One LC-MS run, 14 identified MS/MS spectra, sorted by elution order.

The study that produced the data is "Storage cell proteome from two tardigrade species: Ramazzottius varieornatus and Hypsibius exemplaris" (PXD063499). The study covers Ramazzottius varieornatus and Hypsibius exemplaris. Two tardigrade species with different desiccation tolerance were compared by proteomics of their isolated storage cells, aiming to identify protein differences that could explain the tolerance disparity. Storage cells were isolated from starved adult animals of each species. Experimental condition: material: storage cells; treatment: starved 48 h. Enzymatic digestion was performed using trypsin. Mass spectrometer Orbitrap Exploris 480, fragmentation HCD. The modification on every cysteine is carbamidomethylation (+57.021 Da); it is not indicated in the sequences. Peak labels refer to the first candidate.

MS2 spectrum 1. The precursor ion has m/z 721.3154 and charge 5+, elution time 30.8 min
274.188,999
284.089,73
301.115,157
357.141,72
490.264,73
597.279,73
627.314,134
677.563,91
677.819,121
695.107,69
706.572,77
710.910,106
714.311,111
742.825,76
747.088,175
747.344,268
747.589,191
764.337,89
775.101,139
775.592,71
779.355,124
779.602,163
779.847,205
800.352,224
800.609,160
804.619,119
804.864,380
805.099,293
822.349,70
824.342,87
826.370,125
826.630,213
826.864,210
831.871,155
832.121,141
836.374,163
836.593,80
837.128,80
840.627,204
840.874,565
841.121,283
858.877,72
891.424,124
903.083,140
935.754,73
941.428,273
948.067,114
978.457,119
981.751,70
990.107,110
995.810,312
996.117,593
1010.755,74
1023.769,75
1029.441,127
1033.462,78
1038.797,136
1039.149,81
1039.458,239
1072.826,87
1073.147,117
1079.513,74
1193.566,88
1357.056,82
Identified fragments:
274.188  y2
284.089  b3-NH3
301.115  b3
490.264  y4
597.279  y10++
627.314  y5
891.424  y7
903.083  y22+++
941.428  y23+++
978.457  y8
1038.797  y25+++
1079.513  y9
1193.566  y10
Interpretation: DQGSTEYDANQRQEQHQEQHNTSYTHTDVR (90%)
Mass error: -0.9 ppm
Intensity explained: 24%
Bond coverage: 11 of 29
Organism: Ramazzottius varieornatus
Stretches of unproven order: D1-G3, S4-T5, E6-Y7, A9-H20, Y24-T25, T27-D28, V29-R30

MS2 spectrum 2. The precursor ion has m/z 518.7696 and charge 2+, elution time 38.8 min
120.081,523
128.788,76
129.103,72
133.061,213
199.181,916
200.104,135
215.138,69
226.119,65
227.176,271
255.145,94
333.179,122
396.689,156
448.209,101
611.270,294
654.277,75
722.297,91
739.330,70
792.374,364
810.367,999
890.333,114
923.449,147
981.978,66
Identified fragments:
129.103  y1-H2O
199.181  a2
200.104  internal-AQ
227.176  b2
333.179  y3
448.209  y4
611.270  y5
722.297  y6-NH3
739.330  y6
810.367  y7
923.449  y8
Interpretation: IIAQYDEGK (95%)
Mass error: +0.9 ppm
Intensity explained: 64%
Bond coverage: 6 of 8
Stretches of unproven order: E7-K9

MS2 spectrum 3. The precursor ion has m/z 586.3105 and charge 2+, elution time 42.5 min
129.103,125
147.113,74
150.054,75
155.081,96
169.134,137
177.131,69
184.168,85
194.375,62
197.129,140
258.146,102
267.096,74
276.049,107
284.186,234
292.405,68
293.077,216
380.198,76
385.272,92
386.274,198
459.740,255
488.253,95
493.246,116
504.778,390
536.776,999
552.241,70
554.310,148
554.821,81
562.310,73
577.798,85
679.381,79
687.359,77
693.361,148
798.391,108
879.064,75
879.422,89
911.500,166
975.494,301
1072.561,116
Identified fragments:
129.103  y1-H2O
147.113  y1
155.081  internal-PG
169.134  a2
197.129  b2
258.146  y2-NH3
459.740  y8++
488.253  y9++
493.246  y4
504.778  y10-CH4SO++
536.776  y10++
554.310  prec-CH4SO++
577.798  prec-NH3++
679.381  b7
693.361  y6
911.500  y9-CH4SO
975.494  y9
1072.561  y10
Interpretation: VPGPQSIAM[Oxidation]QK (99%)
Mass error: -0.2 ppm
Intensity explained: 65%
Bond coverage: 6 of 10
Organism: Hypsibius exemplaris
Stretches of unproven order: P4-Q5, S6-I7, A8-Q10

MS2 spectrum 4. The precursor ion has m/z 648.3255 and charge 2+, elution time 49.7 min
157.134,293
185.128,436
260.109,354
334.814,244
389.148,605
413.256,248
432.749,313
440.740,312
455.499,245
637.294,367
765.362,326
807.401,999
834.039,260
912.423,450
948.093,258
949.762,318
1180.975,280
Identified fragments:
157.134  a2
185.128  b2
637.294  y5
765.362  y6
912.423  y7
Interpretation: LAAQFQSM[Oxidation]EVR (90%)
Mass error: +1.9 ppm
Intensity explained: 30%
Bond coverage: 4 of 10
Stretches of unproven order: L1-A2, A3-Q4, S7-R11

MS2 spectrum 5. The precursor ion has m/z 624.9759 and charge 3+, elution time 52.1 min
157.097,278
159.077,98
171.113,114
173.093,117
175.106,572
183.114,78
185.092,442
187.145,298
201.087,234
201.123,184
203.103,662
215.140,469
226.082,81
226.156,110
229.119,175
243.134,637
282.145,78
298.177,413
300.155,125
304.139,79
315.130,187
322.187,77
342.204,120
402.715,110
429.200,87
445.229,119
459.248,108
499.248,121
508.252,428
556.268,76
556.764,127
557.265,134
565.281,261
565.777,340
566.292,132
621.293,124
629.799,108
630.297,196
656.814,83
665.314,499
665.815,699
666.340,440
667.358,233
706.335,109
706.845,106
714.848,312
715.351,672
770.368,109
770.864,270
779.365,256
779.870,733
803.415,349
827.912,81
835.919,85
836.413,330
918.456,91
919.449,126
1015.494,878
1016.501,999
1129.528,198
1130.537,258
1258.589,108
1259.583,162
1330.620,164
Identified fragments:
171.113  internal-VA
173.093  internal-AE-CO
175.106  a2
185.092  b2-H2O
187.145  internal-TI-CO
201.087  internal-AE
201.123  internal-EV-CO
203.103  b2
215.140  internal-TI
229.119  internal-EV
243.134  internal-IE
282.145  internal-EVA-H2O
298.177  b3-H2O
300.155  internal-EVA
315.130  internal-AEN
342.204  internal-IEV
429.200  internal-EVAE
445.229  b4
499.248  y8-H2O++
508.252  y8++
556.268  y9-H2O++
556.764  y9-NH3++
557.265  y9-NH3++ isotope
565.281  y9++
629.799  y10++
665.314  y11++
665.815  y11++ isotope
706.335  y12-NH3++
714.848  y12++
770.368  y13-H2O++
770.864  y13-NH3++
779.365  y13++
803.415  y6
835.919  y14++
918.456  y7
1015.494  y8
1016.501  y8 isotope
1129.528  y9
1130.537  y9 isotope
1258.589  y10
1259.583  y10 isotope
Interpretation: TTIEVAENPDHTYVQR (99%)
Mass error: +2.4 ppm
Intensity explained: 71%
Bond coverage: 9 of 15
Organism: Hypsibius exemplaris
Stretches of unproven order: H11-R16

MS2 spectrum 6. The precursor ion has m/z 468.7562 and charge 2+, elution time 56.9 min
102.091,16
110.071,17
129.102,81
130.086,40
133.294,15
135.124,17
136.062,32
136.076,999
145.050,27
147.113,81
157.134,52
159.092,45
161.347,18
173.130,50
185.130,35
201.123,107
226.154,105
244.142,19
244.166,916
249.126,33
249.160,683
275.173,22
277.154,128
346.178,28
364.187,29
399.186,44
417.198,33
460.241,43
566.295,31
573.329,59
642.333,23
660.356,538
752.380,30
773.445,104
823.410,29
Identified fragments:
129.102  y1-H2O
130.086  y1-NH3
136.076  immonium Y
147.113  y1
173.130  internal-LS-CO
201.123  internal-LS
226.154  y2-H2O
244.166  y2
249.160  a2
277.154  b2
346.178  b3-H2O
364.187  b3
417.198  internal-SLTD
460.241  y4
573.329  y5
660.356  y6
773.445  y7
Interpretation: YLSLTDPK (99%)
Mass error: +1.5 ppm
Intensity explained: 89%
Bond coverage: 6 of 7
Stretches of unproven order: T5-D6

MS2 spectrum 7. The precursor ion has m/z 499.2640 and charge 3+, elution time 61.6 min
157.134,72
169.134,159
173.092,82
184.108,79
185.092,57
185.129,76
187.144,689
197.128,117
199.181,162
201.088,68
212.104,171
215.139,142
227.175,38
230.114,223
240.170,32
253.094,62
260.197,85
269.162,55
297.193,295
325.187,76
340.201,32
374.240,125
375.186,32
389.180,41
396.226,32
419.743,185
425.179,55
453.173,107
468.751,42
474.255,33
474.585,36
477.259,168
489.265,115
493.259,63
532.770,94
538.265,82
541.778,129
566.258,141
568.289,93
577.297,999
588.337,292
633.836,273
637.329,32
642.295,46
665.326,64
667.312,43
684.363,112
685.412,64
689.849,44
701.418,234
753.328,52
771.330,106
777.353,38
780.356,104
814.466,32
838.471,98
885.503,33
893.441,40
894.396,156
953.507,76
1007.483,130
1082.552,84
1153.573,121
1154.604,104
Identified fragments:
157.134  internal-IA-CO
173.092  internal-AT
185.129  internal-IA
187.144  internal-TI-CO
197.128  internal-TI-H2O
201.088  internal-AE
212.104  b3-H2O
215.139  internal-TI
230.114  b3
253.094  internal-DH
260.197  y2
325.187  b4-H2O
374.240  y3
389.180  b8-H2O++
396.226  b5-H2O
419.743  y7++
453.173  internal-AEDH
477.259  y8++
489.265  y4
493.259  prec-H2O+++
532.770  y9-H2O++
541.778  y9++
568.289  y10-H2O++
577.297  y10++
588.337  y5
633.836  y11++
684.363  y12++
701.418  y6
777.353  b8-H2O
838.471  y7
953.507  y8
1082.552  y9
1153.573  y10
Interpretation: GATIAEDHLVDNLK (99%)
Mass error: +1.6 ppm
Intensity explained: 69%
Bond coverage: 11 of 13
Organism: Hypsibius exemplaris
Stretches of unproven order: G1-A2, L13-K14

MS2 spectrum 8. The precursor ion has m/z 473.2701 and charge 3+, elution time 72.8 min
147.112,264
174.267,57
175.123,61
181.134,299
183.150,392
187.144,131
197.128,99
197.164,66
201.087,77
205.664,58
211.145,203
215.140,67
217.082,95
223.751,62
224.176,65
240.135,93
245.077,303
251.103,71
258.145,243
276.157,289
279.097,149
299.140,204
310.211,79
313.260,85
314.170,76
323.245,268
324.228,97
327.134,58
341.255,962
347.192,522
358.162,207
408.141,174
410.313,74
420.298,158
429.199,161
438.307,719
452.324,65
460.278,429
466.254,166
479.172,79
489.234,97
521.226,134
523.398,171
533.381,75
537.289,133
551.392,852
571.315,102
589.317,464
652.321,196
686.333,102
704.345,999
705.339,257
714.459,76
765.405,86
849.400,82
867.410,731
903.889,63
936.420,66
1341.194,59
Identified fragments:
147.112  y1
197.128  internal-VP
201.087  internal-AE
211.145  b4-NH3++
217.082  internal-DE-CO
224.176  b2-H2O
245.077  internal-DE
251.103  internal-YD-CO
258.145  y2-H2O
276.157  y2
279.097  internal-YD
310.211  internal-LVP
313.260  a3
314.170  internal-ELA
323.245  b3-H2O
324.228  b3-NH3
341.255  b3
347.192  y3
358.162  internal-DEL
408.141  internal-YDE
410.313  a4
420.298  b4-H2O
429.199  internal-DELA
438.307  b4
460.278  y4
489.234  internal-PIYD
521.226  internal-IYDE
523.398  a5
533.381  b5-H2O
551.392  b5
571.315  y5-H2O
589.317  y5
686.333  y6-H2O
704.345  y6
714.459  b6
849.400  y7-H2O
867.410  y7
Interpretation: KLVPIYDELAEK (99%)
Mass error: +1.4 ppm
Intensity explained: 78%
Bond coverage: 9 of 11
Stretches of unproven order: K1-V3

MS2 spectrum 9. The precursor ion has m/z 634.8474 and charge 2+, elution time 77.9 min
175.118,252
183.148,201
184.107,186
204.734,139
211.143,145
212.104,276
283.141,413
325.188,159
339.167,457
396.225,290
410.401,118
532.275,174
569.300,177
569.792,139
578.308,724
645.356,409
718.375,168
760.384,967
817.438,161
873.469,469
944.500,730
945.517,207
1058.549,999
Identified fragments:
175.118  y1
183.148  a2
184.107  internal-PN-CO
211.143  b2
212.104  internal-PN
283.141  internal-PNA
325.188  b3
396.225  b4
532.275  y4
569.300  y10-H2O++
569.792  y10-NH3++
578.308  y10++
645.356  y5
760.384  y6
873.469  y7
944.500  y8
1058.549  y9
Interpretation: LPNAIDIEVER (99%)
Mass error: +2.4 ppm
Intensity explained: 84%
Bond coverage: 8 of 10
Stretches of unproven order: E8-E10

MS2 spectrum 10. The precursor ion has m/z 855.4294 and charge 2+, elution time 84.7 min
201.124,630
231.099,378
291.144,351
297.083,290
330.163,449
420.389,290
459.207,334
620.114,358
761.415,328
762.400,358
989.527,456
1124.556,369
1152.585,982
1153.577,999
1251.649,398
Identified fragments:
201.124  a2
231.099  internal-TE
330.163  b3
459.207  b4
761.415  y7
989.527  y9
1152.585  y10
1251.649  y11
Interpretation: EVTEVYEVTGDELVK (90%)
Mass error: +2.1 ppm
Intensity explained: 57%
Bond coverage: 5 of 14
Stretches of unproven order: E1-T3, E7-V8, T9-K15

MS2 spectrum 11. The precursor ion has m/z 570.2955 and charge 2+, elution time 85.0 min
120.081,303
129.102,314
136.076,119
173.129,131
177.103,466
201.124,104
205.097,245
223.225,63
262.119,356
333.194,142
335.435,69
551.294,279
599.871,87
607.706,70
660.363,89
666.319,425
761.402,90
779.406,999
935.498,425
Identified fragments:
120.081  immonium F
136.076  immonium Y
177.103  a2
205.097  b2
262.119  b3
551.294  y4
666.319  y5
761.402  y6-H2O
779.406  y6
935.498  y8
Interpretation: GFGVLDVNYR (99%)
Mass error: -0.6 ppm
Intensity explained: 78%
Bond coverage: 5 of 9
Stretches of unproven order: G1-F2, V7-R10

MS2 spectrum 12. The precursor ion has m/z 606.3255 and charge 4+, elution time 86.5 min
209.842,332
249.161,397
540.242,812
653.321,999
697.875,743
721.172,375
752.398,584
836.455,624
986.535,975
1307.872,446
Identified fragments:
540.242  b5
653.321  b6
697.875  y12++
752.398  b7
986.535  y8
Interpretation: DPNVNIVYIGTIHPTHYEIVK (90%)
Mass error: +1.5 ppm
Intensity explained: 65%
Bond coverage: 5 of 20
Organism: Ramazzottius varieornatus
Stretches of unproven order: D1-N5, Y8-I9, G10-H13, P14-K21

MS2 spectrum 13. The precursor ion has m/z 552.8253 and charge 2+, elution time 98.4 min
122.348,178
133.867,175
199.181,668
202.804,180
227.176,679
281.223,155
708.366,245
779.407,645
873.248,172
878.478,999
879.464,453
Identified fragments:
199.181  a2
227.176  b2
708.366  y6
779.407  y7
878.478  y8
Interpretation: LLVATDLFGR (90%)
Mass error: +1.9 ppm
Intensity explained: 71%
Bond coverage: 3 of 9
Stretches of unproven order: T5-R10

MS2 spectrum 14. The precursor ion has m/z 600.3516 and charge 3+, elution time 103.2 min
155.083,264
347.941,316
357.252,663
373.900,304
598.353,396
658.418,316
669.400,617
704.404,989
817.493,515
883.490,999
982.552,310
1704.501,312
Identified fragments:
357.252  y3
598.353  b6
669.400  b7
704.404  y6
817.493  y7
883.490  b9
982.552  b10
Interpretation: KLEGAVAVDVLSM[Oxidation]LPLK (90%)
Mass error: +3.1 ppm
Intensity explained: 75%
Bond coverage: 6 of 16
Organism: Ramazzottius varieornatus
Stretches of unproven order: K1-V6, V8-D9, S12-L14, P15-K17